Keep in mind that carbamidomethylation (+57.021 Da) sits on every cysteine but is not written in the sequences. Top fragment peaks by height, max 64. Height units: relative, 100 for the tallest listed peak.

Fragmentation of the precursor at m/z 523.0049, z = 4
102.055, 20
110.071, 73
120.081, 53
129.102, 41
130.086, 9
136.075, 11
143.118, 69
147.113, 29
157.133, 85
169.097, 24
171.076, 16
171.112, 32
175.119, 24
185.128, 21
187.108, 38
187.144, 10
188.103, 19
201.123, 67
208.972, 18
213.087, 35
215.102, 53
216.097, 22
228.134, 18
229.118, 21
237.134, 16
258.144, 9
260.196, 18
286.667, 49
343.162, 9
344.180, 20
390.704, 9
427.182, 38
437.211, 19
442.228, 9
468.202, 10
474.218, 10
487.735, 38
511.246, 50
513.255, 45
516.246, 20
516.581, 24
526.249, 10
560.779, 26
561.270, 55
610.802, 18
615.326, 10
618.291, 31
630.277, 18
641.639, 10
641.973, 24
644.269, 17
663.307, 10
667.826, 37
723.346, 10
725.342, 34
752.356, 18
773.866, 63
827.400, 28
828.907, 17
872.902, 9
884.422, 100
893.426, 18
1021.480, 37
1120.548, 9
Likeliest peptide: VDINTPDVDVHGPDW(+31.99)HLK 0.85
Mods: dioxidation on W15
Monoisotopic mass: 2087.9912 Da
Bonds covered: 13 of 17
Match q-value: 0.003
Protein: Neuroblast differentiation-associated protein AHNAK (AHNAK, Q09666)
Position in protein: 4762-4779
Protein's organism: Homo sapiens
Order not shown by the fragments: V1-D2, I3-N4, P13-D14, W15-H16
What each peak is: 110.071 [imm H] | 129.102 [y1-H2O+] | 130.086 [y1-NH3+] | 147.113 [y1+] | 187.108 [a2+] | 215.102 [b2+] | 260.196 [y2+] | 343.162 [internal-DIN] | 427.182 [internal-PDVD] | 442.228 [b4+] | 511.246 [y8++] | 516.246 [y13+++] | 516.581 [y13+++ iso1] | 526.249 [b5-NH3+] | 560.779 [y9++] | 615.326 [y4+] | 618.291 [y10++] | 663.307 [internal-PDVDVH] | 667.826 [y11++] | 725.342 [y12++] | 773.866 [y13++] | 827.400 [y6+] | 872.902 [y15-NH3++] | 884.422 [y7+] | 1021.480 [y8+] | 1120.548 [y9+]

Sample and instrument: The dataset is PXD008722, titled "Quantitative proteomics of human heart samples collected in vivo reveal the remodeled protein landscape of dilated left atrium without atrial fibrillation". Source species: Homo sapiens. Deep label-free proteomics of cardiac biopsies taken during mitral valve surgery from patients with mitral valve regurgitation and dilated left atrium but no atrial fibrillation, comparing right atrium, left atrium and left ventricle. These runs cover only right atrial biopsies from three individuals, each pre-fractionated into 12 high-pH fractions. Conditions of this sample: material: right atrium biopsy; clinical group: mitral valve regurgitation; fraction: 9. Cleaved with trypsin. Acquisition details: instrument Q Exactive, fragmentation HCD.